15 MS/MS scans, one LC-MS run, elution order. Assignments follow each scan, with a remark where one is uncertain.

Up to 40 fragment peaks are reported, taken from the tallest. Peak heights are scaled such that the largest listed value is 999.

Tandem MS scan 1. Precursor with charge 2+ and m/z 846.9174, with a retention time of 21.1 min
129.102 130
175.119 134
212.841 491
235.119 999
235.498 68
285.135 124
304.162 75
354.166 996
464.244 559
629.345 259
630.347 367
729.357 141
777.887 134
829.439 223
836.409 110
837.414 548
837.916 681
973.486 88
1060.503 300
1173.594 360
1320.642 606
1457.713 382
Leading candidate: HPHFISHSVADTSTR selected as M+1 (0.99)
From protein: Uncharacterized protein (DPMN_013757, A0A9D4S3Y4)
Fragment annotation:
129.102 130 n/a
175.119 134 y1
212.841 491 n/a
235.119 999 b2
235.498 68 n/a
285.135 124 internal HF
304.162 75 n/a
354.166 996 b3-H2O
464.244 559 y4
629.345 259 n/a
630.347 367 n/a
729.357 141 y13 2+
777.887 134 y14 2+
829.439 223 n/a
836.409 110 y8
837.414 548 parent-H2O 2+
837.916 681 parent-H2O 2+ isotope
973.486 88 n/a
1060.503 300 y10
1173.594 360 y11
1320.642 606 y12
1457.713 382 y13

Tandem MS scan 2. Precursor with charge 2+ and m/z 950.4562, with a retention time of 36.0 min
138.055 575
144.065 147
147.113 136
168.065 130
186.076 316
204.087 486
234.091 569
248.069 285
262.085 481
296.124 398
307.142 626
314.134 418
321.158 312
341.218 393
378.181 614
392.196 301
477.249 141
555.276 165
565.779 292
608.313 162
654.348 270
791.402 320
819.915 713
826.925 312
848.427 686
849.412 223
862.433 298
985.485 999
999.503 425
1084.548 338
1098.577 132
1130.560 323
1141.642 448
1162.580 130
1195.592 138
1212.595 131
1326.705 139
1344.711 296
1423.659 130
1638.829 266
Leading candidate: SC[Propionamide]PSELQVHGTGGVVAC[Carbamidomethyl]K (0.75)
Fragment annotation:
138.055 575 n/a
144.065 147 n/a
147.113 136 y1
168.065 130 n/a
186.076 316 n/a
204.087 486 n/a
234.091 569 a2
248.069 285 n/a
262.085 481 b2
296.124 398 internal PSE-H2O
307.142 626 y2
314.134 418 internal PSE
321.158 312 n/a
341.218 393 internal LQV
378.181 614 y3
392.196 301 n/a
477.249 141 y4
555.276 165 internal PSELQ
565.779 292 n/a
608.313 162 n/a
654.348 270 y13-H2O 2+
791.402 320 y8
819.915 713 y16 2+
826.925 312 n/a
848.427 686 y9
849.412 223 n/a
862.433 298 n/a
985.485 999 y10
999.503 425 n/a
1084.548 338 y11
1098.577 132 n/a
1130.560 323 n/a
1141.642 448 n/a
1162.580 130 n/a
1195.592 138 y12-NH3
1212.595 131 n/a
1326.705 139 n/a
1344.711 296 n/a
1423.659 130 b14
1638.829 266 y16

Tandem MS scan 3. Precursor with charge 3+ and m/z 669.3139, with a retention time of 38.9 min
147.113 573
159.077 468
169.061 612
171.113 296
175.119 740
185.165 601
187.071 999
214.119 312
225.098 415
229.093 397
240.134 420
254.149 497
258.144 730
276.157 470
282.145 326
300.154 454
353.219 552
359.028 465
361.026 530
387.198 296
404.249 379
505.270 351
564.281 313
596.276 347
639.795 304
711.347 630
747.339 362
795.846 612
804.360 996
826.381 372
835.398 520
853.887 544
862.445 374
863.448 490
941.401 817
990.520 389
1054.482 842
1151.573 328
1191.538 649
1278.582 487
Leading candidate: unknown

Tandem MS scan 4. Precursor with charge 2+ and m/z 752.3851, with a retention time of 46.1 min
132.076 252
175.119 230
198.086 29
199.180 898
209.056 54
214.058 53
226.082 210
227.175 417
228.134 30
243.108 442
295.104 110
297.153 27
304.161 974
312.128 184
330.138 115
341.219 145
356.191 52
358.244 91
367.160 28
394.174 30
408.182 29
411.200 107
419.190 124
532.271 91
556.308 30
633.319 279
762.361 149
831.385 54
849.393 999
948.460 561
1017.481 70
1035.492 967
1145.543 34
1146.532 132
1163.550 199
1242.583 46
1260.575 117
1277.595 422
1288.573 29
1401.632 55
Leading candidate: IINQK[Carbamyl]PGGDDFTR (0.40)
Fragment annotation:
132.076 252 n/a
175.119 230 y1
198.086 29 n/a
199.180 898 a2
209.056 54 n/a
214.058 53 n/a
226.082 210 n/a
227.175 417 b2
228.134 30 internal IN
243.108 442 internal NQ
295.104 110 n/a
297.153 27 n/a
304.161 974 n/a
312.128 184 n/a
330.138 115 n/a
341.219 145 b3
356.191 52 internal INQ
358.244 91 n/a
367.160 28 n/a
394.174 30 n/a
408.182 29 n/a
411.200 107 n/a
419.190 124 n/a
532.271 91 b10-H2O 2+
556.308 30 n/a
633.319 279 n/a
762.361 149 n/a
831.385 54 n/a
849.393 999 n/a
948.460 561 n/a
1017.481 70 y9-H2O
1035.492 967 y9
1145.543 34 y10-H2O
1146.532 132 y10-NH3
1163.550 199 y10
1242.583 46 n/a
1260.575 117 y11-NH3
1277.595 422 y11
1288.573 29 n/a
1401.632 55 n/a

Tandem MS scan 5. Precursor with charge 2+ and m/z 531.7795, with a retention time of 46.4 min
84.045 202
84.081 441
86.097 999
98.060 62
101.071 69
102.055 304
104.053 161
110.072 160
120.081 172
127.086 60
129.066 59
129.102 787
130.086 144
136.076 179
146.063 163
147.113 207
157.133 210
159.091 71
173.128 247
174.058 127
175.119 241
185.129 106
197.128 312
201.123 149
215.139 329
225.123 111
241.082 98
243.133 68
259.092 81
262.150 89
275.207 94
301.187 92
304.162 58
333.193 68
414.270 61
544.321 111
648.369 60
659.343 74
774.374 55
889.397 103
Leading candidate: no peptide assigned

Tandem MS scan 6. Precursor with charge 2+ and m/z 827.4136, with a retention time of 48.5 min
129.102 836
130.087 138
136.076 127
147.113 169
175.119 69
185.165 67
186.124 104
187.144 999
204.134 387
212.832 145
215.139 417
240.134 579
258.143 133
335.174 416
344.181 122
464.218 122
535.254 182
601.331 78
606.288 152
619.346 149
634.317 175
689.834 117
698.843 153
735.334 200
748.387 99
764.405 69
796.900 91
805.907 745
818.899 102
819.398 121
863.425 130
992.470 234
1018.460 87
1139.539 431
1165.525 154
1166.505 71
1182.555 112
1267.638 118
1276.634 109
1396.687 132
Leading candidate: no reliable match

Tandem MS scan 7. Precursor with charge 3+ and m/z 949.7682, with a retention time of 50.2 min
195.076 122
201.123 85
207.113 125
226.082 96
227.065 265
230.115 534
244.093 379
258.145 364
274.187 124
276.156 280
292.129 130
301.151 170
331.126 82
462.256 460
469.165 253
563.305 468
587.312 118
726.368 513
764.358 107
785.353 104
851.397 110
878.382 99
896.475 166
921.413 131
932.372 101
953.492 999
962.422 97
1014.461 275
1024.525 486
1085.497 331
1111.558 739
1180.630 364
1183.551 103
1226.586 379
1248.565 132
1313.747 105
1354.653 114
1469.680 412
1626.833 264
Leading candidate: TQAGKDYSYAYQDQDSAGGLYTSVEK selected as M+2 (0.99)
From protein: protein-tyrosine-phosphatase (DPMN_129970, A0A9D4JXX9)
Fragment annotation:
195.076 122 n/a
201.123 85 n/a
207.113 125 n/a
226.082 96 n/a
227.065 265 n/a
230.115 534 b2
244.093 379 internal QD
258.145 364 y2-H2O
274.187 124 n/a
276.156 280 y2
292.129 130 internal YQ
301.151 170 b3
331.126 82 internal QDS
462.256 460 y4
469.165 253 n/a
563.305 468 y5
587.312 118 n/a
726.368 513 y6
764.358 107 b7
785.353 104 n/a
851.397 110 b8
878.382 99 n/a
896.475 166 y8
921.413 131 n/a
932.372 101 n/a
953.492 999 y9
962.422 97 n/a
1014.461 275 b9
1024.525 486 y10
1085.497 331 b10
1111.558 739 y11
1180.630 364 n/a
1183.551 103 n/a
1226.586 379 y12
1248.565 132 b11
1313.747 105 n/a
1354.653 114 y13
1469.680 412 y14
1626.833 264 n/a

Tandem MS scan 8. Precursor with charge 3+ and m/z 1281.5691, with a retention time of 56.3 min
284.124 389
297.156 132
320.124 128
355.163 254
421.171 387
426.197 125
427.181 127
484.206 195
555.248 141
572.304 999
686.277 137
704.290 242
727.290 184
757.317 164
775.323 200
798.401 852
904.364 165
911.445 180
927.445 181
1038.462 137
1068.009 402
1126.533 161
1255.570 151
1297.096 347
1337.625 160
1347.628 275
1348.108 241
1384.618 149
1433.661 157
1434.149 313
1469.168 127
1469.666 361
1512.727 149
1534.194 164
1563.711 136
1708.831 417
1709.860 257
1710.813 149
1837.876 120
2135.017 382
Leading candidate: TGFDPDAAEAGDTPTEMPAEEPVKEEAQEPEPAQEK selected as M+2 (0.90)
From protein: Eukaryotic translation initiation factor 2 subunit 2 (DPMN_177393, A0A9D4ED73)
Fragment annotation:
284.124 389 internal PDA
297.156 132 internal PAQ
320.124 128 internal GFD
355.163 254 internal QEP
421.171 387 b4
426.197 125 internal AQEP
427.181 127 internal PAEE
484.206 195 internal QEPE
555.248 141 n/a
572.304 999 y5
686.277 137 b7-H2O
704.290 242 b7
727.290 184 n/a
757.317 164 b8-H2O
775.323 200 b8
798.401 852 y7
904.364 165 b9
911.445 180 n/a
927.445 181 y8
1038.462 137 y9-NH3
1068.009 402 y19 2+
1126.533 161 y10
1255.570 151 y11
1297.096 347 y23 2+
1337.625 160 n/a
1347.628 275 y24 2+
1348.108 241 n/a
1384.618 149 y12
1433.661 157 y26 2+
1434.149 313 n/a
1469.168 127 y27 2+
1469.666 361 y27 2+ isotope
1512.727 149 y13
1534.194 164 n/a
1563.711 136 n/a
1708.831 417 y15
1709.860 257 n/a
1710.813 149 n/a
1837.876 120 y16
2135.017 382 y19

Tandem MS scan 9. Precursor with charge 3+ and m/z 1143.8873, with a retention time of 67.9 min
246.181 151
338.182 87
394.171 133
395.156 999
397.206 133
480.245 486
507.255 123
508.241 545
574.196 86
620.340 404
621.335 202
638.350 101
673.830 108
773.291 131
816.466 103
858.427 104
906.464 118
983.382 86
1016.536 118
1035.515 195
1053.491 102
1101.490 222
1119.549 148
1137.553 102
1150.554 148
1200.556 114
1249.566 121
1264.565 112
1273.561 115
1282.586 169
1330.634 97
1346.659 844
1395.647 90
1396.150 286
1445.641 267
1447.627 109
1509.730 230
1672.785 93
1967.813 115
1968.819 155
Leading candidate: QPADIIPVAEGKFEC[Carbamidomethyl]TYYPVDEGKC[Carbamidomethyl]TVDVK selected as M+1 (0.90)
From protein: Uncharacterized protein (DPMN_118122, A0A9D4JN80)
Fragment annotation:
246.181 151 y2
338.182 87 n/a
394.171 133 b4-H2O
395.156 999 b4-NH3
397.206 133 internal PADI
480.245 486 n/a
507.255 123 b5-H2O
508.241 545 b5-NH3
574.196 86 n/a
620.340 404 b6-H2O
621.335 202 n/a
638.350 101 b6
673.830 108 y12 2+
773.291 131 n/a
816.466 103 b8-H2O
858.427 104 n/a
906.464 118 y8
983.382 86 n/a
1016.536 118 b10-H2O
1035.515 195 y9
1053.491 102 n/a
1101.490 222 n/a
1119.549 148 n/a
1137.553 102 parent-H2O 3+
1150.554 148 n/a
1200.556 114 n/a
1249.566 121 n/a
1264.565 112 n/a
1273.561 115 n/a
1282.586 169 n/a
1330.634 97 n/a
1346.659 844 y12
1395.647 90 n/a
1396.150 286 y24 2+
1445.641 267 n/a
1447.627 109 n/a
1509.730 230 y13
1672.785 93 y14
1967.813 115 n/a
1968.819 155 n/a

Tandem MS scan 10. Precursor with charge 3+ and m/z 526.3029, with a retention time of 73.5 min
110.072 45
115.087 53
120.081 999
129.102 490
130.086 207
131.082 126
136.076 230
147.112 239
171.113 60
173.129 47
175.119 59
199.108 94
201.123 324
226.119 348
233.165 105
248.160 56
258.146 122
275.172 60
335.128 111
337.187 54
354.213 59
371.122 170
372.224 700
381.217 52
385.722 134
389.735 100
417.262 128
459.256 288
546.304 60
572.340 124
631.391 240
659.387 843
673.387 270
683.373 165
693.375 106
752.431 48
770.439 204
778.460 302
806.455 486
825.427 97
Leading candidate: LFRLEFPTLSPQK selected as M+1 (0.99)
From protein: FHA domain-containing protein (DPMN_065973, A0A9D3YWY0)
Fragment annotation:
110.072 45 n/a
115.087 53 n/a
120.081 999 imm. F
129.102 490 y1-H2O
130.086 207 y1-NH3
131.082 126 n/a
136.076 230 n/a
147.112 239 y1
171.113 60 internal PT-CO
173.129 47 internal LS-CO
175.119 59 n/a
199.108 94 internal PT
201.123 324 internal LS
226.119 348 internal PQ
233.165 105 a2
248.160 56 n/a
258.146 122 y2-NH3
275.172 60 y2
335.128 111 n/a
337.187 54 n/a
354.213 59 y3-H2O
371.122 170 n/a
372.224 700 y3
381.217 52 n/a
385.722 134 y7 2+
389.735 100 n/a
417.262 128 b3
459.256 288 y4
546.304 60 internal FRLE
572.340 124 y5
631.391 240 a5
659.387 843 b5
673.387 270 y6
683.373 165 n/a
693.375 106 n/a
752.431 48 y7-H2O
770.439 204 y7
778.460 302 a6
806.455 486 b6
825.427 97 n/a

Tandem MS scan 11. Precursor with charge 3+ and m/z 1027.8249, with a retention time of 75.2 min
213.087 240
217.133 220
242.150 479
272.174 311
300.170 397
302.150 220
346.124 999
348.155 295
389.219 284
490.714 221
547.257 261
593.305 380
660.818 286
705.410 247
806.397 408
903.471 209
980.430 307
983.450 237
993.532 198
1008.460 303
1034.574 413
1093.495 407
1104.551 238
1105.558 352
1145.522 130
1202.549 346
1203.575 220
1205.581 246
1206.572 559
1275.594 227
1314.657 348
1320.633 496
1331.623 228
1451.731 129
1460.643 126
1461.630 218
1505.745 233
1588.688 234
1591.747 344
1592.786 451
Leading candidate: VSQDHEHFLINPFGM[Oxidation]N[Deamidated]YSEITASSLVK selected as M+1 (0.45) or VSQDHEHFLINPFGM[Oxidation]NYSEITASSLVK selected as M+2 (0.10)
Fragment annotation (best match):
213.087 240 n/a
217.133 220 n/a
242.150 479 n/a
272.174 311 n/a
300.170 397 n/a
302.150 220 internal PFG
346.124 999 n/a
348.155 295 n/a
389.219 284 n/a
490.714 221 b8 2+
547.257 261 b9 2+
593.305 380 n/a
660.818 286 b11 2+
705.410 247 y7
806.397 408 n/a
903.471 209 n/a
980.430 307 b8
983.450 237 n/a
993.532 198 n/a
1008.460 303 n/a
1034.574 413 y10
1093.495 407 b9
1104.551 238 n/a
1105.558 352 n/a
1145.522 130 n/a
1202.549 346 n/a
1203.575 220 n/a
1205.581 246 n/a
1206.572 559 b10
1275.594 227 n/a
1314.657 348 n/a
1320.633 496 b11
1331.623 228 n/a
1451.731 129 n/a
1460.643 126 n/a
1461.630 218 n/a
1505.745 233 n/a
1588.688 234 n/a
1591.747 344 n/a
1592.786 451 n/a

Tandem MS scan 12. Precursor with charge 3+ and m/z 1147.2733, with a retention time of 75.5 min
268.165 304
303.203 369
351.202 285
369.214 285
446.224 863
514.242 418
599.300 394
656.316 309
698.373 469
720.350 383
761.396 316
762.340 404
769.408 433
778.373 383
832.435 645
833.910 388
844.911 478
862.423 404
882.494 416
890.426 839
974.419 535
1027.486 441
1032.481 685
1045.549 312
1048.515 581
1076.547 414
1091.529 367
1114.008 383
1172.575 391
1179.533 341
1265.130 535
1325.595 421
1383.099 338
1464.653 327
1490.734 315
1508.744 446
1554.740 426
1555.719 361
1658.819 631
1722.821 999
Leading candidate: VLPLGTTEVALYATSAKPAPM[Oxidation]YVTDAGC[Carbamidomethyl]QIVGK selected as M+2 (0.60)
Fragment annotation:
268.165 304 internal PLG
303.203 369 y3
351.202 285 n/a
369.214 285 internal PLGT
446.224 863 n/a
514.242 418 n/a
599.300 394 internal PLGTTE
656.316 309 n/a
698.373 469 n/a
720.350 383 y13-H2O 2+
761.396 316 y7
762.340 404 n/a
769.408 433 n/a
778.373 383 n/a
832.435 645 y8
833.910 388 n/a
844.911 478 n/a
862.423 404 n/a
882.494 416 n/a
890.426 839 n/a
974.419 535 n/a
1027.486 441 n/a
1032.481 685 n/a
1045.549 312 n/a
1048.515 581 y10
1076.547 414 n/a
1091.529 367 n/a
1114.008 383 n/a
1172.575 391 y22 2+
1179.533 341 n/a
1265.130 535 n/a
1325.595 421 n/a
1383.099 338 n/a
1464.653 327 n/a
1490.734 315 y14-CH4SO
1508.744 446 n/a
1554.740 426 y14
1555.719 361 n/a
1658.819 631 y16-CH4SO
1722.821 999 y16

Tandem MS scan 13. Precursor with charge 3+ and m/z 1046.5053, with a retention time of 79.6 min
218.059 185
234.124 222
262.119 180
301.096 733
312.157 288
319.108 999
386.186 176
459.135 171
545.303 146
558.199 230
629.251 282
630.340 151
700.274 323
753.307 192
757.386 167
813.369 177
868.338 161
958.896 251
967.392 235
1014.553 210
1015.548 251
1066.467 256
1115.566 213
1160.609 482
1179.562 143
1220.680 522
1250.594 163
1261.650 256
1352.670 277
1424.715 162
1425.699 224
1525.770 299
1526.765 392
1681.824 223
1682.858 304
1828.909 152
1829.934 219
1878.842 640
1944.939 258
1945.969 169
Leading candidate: C[Carbamidomethyl]GTLPDVYATIDFGVTYTPEKNFEIQR selected as M+3 (0.85)
From protein: Beta-galactosidase (DPMN_117301, A0A9D4KPL6)
Fragment annotation:
218.059 185 b2
234.124 222 n/a
262.119 180 n/a
301.096 733 b3-H2O
312.157 288 internal PDV
319.108 999 b3
386.186 176 n/a
459.135 171 n/a
545.303 146 y4
558.199 230 n/a
629.251 282 n/a
630.340 151 n/a
700.274 323 n/a
753.307 192 n/a
757.386 167 n/a
813.369 177 n/a
868.338 161 n/a
958.896 251 n/a
967.392 235 n/a
1014.553 210 n/a
1015.548 251 n/a
1066.467 256 n/a
1115.566 213 n/a
1160.609 482 y9
1179.562 143 n/a
1220.680 522 n/a
1250.594 163 n/a
1261.650 256 y10
1352.670 277 n/a
1424.715 162 y11
1425.699 224 n/a
1525.770 299 y12
1526.765 392 y12 isotope
1681.824 223 n/a
1682.858 304 n/a
1828.909 152 y15
1829.934 219 n/a
1878.842 640 n/a
1944.939 258 n/a
1945.969 169 n/a

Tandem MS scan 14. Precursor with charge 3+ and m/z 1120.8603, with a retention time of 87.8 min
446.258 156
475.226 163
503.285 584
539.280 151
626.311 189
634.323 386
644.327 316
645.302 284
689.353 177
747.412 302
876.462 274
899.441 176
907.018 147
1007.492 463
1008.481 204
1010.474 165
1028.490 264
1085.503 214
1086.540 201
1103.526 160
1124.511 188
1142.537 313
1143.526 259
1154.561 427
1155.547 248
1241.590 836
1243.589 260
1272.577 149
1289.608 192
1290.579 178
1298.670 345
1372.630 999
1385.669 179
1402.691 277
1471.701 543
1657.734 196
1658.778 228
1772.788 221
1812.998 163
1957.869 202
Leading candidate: EAVKESPSAENFLGQDGEVMSFMELMGEAVK selected as M+1 (0.99)
Fragment annotation:
446.258 156 y4
475.226 163 n/a
503.285 584 y5
539.280 151 b5-H2O
626.311 189 b6-H2O
634.323 386 y6
644.327 316 b6
645.302 284 b12 2+
689.353 177 n/a
747.412 302 y7
876.462 274 y8
899.441 176 b9
907.018 147 n/a
1007.492 463 y9
1008.481 204 n/a
1010.474 165 b10-H2O
1028.490 264 b10
1085.503 214 n/a
1086.540 201 n/a
1103.526 160 n/a
1124.511 188 b11-H2O
1142.537 313 b11
1143.526 259 n/a
1154.561 427 y10
1155.547 248 n/a
1241.590 836 y11
1243.589 260 n/a
1272.577 149 b12-NH3
1289.608 192 b12
1290.579 178 n/a
1298.670 345 n/a
1372.630 999 y12
1385.669 179 b13-NH3
1402.691 277 b13
1471.701 543 y13
1657.734 196 n/a
1658.778 228 n/a
1772.788 221 y16
1812.998 163 n/a
1957.869 202 y18

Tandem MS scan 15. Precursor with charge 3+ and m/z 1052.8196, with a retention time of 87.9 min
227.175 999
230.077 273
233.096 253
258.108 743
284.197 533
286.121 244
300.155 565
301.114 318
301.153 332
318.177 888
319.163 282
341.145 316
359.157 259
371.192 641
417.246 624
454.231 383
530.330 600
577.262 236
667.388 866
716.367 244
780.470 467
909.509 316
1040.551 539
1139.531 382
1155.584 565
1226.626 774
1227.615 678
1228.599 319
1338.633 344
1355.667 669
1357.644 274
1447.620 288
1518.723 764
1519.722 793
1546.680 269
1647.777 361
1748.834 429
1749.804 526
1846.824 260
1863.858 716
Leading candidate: ILGEATMYADN[Deamidated]IDTEYEADMELHLVNGK (0.70) or ILGEATMYADNIDTEYEADMELHLVNGK selected as M+1 (0.15)
Fragment annotation (best match):
227.175 999 b2
230.077 273 n/a
233.096 253 internal TM
258.108 743 internal GEA
284.197 533 b3
286.121 244 n/a
300.155 565 internal LGE
301.114 318 n/a
301.153 332 y3-NH3
318.177 888 y3
319.163 282 n/a
341.145 316 n/a
359.157 259 internal GEAT
371.192 641 internal LGEA
417.246 624 y4
454.231 383 n/a
530.330 600 y5
577.262 236 n/a
667.388 866 y6
716.367 244 b7
780.470 467 y7
909.509 316 y8
1040.551 539 y9
1139.531 382 y20 2+
1155.584 565 y10
1226.626 774 y11
1227.615 678 n/a
1228.599 319 n/a
1338.633 344 y12-NH3
1355.667 669 y12
1357.644 274 n/a
1447.620 288 n/a
1518.723 764 y13
1519.722 793 y13 isotope
1546.680 269 n/a
1647.777 361 y14
1748.834 429 y15
1749.804 526 n/a
1846.824 260 y16-NH3
1863.858 716 y16

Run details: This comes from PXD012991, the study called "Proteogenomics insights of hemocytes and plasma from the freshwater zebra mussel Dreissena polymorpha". The sample was obtained from Dreissena polymorpha. Proteolysis was carried out with trypsin. Mass spectrometer: Q Exactive.